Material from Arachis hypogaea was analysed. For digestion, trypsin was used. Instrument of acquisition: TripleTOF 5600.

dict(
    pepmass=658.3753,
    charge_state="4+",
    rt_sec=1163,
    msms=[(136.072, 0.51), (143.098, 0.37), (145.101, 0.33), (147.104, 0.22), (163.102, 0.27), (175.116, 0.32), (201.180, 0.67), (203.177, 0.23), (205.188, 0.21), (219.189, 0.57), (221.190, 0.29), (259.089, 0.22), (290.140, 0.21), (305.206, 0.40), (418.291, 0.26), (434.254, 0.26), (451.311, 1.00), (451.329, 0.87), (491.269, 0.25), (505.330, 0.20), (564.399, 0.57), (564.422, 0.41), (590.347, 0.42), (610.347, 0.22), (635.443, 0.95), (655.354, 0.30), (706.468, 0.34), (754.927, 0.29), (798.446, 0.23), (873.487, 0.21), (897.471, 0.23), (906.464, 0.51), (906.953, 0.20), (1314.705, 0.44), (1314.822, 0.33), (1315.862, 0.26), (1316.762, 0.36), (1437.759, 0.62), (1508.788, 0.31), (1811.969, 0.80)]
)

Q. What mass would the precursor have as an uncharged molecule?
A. 2629.472 Da [(m/z − 1.00728) × 4].

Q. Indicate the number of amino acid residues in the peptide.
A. 16 residues.

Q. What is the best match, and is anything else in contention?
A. {"[iTRAQ8plex]-QK[iTRAQ8plex]AEEDQASSEIAALK[iTRAQ8plex]": "confident"}

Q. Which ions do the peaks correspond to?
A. 305.21: whole tag | 451.31: y_1 | 564.40: y_2 | 635.44: y_3 | 655.35: b_6^2+ | 706.47: y_4 | 754.93: b_8^2+ | 897.47: b_11-18^2+ | 906.46: b_11^2+ | 1437.76: b_7 | 1508.79: b_8

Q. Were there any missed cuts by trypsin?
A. Count: 1. Location: after K2.

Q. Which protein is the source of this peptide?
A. GB1/RHD3-type G domain-containing protein (Ahy_A03g011504, A0A445DQX3), residues 604 to 619; the same sequence is also encoded elsewhere (other genes: 1).

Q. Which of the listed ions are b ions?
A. b6, b7, b8 and b11.

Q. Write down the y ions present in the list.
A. y1, y2, y3 and y4.